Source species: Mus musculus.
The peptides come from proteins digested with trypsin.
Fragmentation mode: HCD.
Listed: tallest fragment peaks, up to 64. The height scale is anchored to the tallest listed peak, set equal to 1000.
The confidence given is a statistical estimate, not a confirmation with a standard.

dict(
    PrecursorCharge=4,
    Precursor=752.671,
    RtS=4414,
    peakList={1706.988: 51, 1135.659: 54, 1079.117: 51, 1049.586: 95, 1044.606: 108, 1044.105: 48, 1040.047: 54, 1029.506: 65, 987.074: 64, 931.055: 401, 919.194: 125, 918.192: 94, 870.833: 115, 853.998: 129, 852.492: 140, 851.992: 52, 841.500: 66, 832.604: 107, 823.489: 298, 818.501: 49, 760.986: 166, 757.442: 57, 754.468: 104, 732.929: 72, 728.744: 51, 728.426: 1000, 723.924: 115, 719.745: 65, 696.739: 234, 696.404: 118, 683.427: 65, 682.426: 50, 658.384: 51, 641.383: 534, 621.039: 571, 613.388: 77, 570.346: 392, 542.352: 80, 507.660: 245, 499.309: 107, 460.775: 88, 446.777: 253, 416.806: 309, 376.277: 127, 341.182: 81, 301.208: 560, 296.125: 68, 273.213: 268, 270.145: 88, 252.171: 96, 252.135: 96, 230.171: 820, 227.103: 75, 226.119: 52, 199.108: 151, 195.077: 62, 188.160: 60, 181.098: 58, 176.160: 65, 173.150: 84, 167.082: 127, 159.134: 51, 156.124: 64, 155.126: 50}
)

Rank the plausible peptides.
(tmt)-APTAALS(ph)PEPQDSK(tmt)EDVK(tmt)K(tmt)
Conf.: 99%

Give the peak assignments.
376.277: y1 | 832.604: y3 | 416.806: y3(2+) | 760.986: y7(2+) | 507.660: y7(3+) | 818.501: y8(2+) | 931.055: y10(2+) | 621.039: y10(3+) | 1044.105: y12(2+) | 696.404: y12(3+) | 301.208: b1 | 499.309: b3 | 570.346: b4 | 641.383: b5 | 754.468: b6 | 823.489: b7-H3PO4 | 1049.586: b9-H3PO4 | 273.213: a1 | 542.352: a4 | 613.388: a5 | 181.098: int(PT-H2O) | 199.108: int(PT) | 226.119: int(PQ) | 227.103: int(PE) | 252.135: int(PTA-H2O) | 270.145: int(PTA) | 341.182: int(PTAA) | 230.171: intact tag | 696.739: y12(3+) 13C | 1044.606: y12(2+) 13C